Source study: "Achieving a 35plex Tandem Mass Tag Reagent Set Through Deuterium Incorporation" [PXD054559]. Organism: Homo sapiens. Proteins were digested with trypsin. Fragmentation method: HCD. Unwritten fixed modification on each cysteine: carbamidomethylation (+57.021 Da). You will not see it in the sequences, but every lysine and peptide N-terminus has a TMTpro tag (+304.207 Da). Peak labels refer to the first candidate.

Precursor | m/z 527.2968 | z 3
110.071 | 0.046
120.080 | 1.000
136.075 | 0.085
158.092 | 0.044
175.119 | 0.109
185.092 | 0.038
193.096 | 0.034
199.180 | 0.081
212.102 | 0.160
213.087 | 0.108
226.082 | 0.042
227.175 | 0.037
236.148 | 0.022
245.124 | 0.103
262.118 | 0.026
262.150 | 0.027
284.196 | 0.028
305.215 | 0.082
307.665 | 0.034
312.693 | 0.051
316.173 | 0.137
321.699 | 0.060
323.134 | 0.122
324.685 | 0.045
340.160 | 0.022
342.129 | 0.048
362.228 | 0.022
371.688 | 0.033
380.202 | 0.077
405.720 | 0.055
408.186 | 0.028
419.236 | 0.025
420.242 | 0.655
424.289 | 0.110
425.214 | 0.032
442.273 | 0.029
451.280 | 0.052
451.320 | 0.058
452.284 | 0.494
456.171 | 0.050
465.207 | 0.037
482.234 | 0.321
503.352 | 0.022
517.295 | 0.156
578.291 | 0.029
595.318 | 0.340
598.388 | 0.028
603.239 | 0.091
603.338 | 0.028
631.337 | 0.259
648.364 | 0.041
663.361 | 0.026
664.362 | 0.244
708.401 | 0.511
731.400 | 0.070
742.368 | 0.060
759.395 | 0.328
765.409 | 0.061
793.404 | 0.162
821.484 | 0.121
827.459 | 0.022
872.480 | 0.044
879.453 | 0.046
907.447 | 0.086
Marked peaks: 175.119 y_1 +R | 262.150 y_2 +S | 425.214 y_3 +Y | 482.234 y_4 +G | 595.318 y_5 +I | 708.401 y_6 +L | 821.484 y_7 +I | 420.242 b_1 +D | 517.295 b_2 +P | 631.337 b_3 +N | 759.395 b_4 +Q | 872.480 b_5 +I | 158.092 y_1-17 | 245.124 y_2-17 | 408.186 y_3-17 | 465.207 y_4-17 | 578.291 y_5-17 | 742.368 b_4-17 | 603.338 a_3 | 731.400 a_4 | 199.180 int IL-28 | 212.102 int PN | 227.175 int IL | 284.196 int LIG | 340.160 int PNQ | 136.075 immonium Y | 305.215 intact tag
Best hit: DPNQILIGYSR
Conf.: 99%
Modified residues: only the fixed ones | Formula: C64[13C]7H115N17[15N]2O21 | Intensity explained: 51% | Cleavages seen: 10 of 10 | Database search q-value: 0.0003 | Precursor neutral mass: 1578.869 Da | Stretches of unproven order: none